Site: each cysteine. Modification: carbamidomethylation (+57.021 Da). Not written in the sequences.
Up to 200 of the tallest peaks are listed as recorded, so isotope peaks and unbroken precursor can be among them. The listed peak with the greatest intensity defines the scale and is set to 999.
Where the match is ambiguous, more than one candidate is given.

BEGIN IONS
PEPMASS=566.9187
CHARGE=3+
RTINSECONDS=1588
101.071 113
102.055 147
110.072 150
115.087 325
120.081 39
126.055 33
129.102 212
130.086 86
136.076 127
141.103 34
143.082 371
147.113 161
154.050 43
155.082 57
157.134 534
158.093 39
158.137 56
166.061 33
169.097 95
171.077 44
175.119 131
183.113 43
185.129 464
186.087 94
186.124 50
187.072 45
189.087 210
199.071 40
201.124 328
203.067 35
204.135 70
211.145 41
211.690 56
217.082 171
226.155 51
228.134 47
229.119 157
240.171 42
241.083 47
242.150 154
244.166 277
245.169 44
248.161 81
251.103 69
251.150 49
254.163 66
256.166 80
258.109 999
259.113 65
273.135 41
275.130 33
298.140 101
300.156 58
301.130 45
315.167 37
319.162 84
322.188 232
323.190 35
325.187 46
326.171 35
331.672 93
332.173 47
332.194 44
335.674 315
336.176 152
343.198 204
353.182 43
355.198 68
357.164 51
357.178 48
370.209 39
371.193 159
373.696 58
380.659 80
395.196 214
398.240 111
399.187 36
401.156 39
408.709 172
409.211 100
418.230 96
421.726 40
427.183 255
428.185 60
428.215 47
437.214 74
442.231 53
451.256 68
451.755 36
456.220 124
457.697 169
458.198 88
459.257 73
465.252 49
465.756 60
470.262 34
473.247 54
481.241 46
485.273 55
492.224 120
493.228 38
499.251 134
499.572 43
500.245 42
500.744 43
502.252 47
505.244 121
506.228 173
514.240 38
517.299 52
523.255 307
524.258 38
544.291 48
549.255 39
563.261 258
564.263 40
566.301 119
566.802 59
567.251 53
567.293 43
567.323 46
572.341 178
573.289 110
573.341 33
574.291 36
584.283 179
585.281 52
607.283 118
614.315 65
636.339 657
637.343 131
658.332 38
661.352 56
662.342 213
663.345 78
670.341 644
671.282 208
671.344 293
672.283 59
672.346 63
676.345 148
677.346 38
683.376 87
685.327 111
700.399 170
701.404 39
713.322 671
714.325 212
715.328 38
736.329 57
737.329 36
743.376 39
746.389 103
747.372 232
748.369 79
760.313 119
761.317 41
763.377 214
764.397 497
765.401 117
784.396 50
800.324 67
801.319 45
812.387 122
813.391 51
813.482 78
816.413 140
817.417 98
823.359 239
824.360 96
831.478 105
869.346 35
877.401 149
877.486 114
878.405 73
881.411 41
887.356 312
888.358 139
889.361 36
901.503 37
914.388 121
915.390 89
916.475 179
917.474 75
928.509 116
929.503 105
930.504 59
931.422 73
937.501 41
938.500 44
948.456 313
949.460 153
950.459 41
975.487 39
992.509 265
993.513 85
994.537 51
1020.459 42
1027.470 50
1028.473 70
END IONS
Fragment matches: 175.119 [y1 +R], 322.188 [y2 +F], 437.214 [y3 +D], 671.282 [y5 +SM[Oxidation]], 800.324 [y6 +E], 887.356 [y7 +S], 254.163 [b2 +RP], 456.220 [b4 +SD], 584.283 [b5 +Q], 713.322 [b6 +E], 357.164 [b6 2+], 812.387 [b7 +V], 1028.473 [b9 +SE], 158.093 [y1-NH3], 607.283 [y5-CH4SO], 736.329 [y6-CH4SO], 823.359 [y7-CH4SO], 869.346 [y7-H2O], 881.411 [b8-H2O], 506.228 [b9-NH3 2+], 685.327 [a6], 784.396 [a7], 101.071 [Imm-Q], 102.055 [Imm-E], 120.081 [Imm-F], 323.190 [y2 isotope], 585.281 [b5 isotope], 672.283 [y5 isotope], 714.325 [b6 isotope], 715.328 [b6 2nd isotope], 737.329 [y6-CH4SO isotope], 813.391 [b7 isotope], 824.360 [y7-CH4SO isotope], 888.358 [y7 isotope], 889.361 [y7 2nd isotope]
Assignment: RPSDQEVSESM[Oxidation]DFR, probability 90%
Mods: oxidation on M11
Formula: C68H107N21O28S
Calculated mass: 1697.7315 Da
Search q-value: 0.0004
From protein: Proto-oncogene c-Rel (Rel, P15307)
Location: 265-278
Taxon: Mus musculus
Order not fixed by the main ion series: R1-P2, S3-D4, S10-M11
Likely co-fragmented peptide: AADLQIQM[Oxidation]TK/2 at m/z 567.80, with 143.082 [b2], 147.113 [y1], 248.161 [y2], 258.109 [b3], 371.193 [b4], 395.196 [y3], 499.251 [b5], 523.255 [y4], 636.339 [y5], 764.397 [y6], 877.486 [y7], 992.509 [y8]

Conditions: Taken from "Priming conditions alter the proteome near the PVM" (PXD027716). This sample is of Mus musculus origin. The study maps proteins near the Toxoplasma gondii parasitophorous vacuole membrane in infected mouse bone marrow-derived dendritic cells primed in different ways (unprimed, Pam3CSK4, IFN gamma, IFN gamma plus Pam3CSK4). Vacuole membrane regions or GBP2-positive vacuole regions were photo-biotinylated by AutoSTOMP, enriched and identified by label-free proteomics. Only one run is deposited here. Conditions of this sample: strain: T. gondii ME49 expressing GFP and luciferase; material: bone marrow-derived dendritic cells; treatment: Toxoplasma gondii infection; time: 2 h post-infection. Proteolysis was carried out with trypsin. Tandem mass spectra were obtained on Q Exactive HF by means of HCD fragmentation.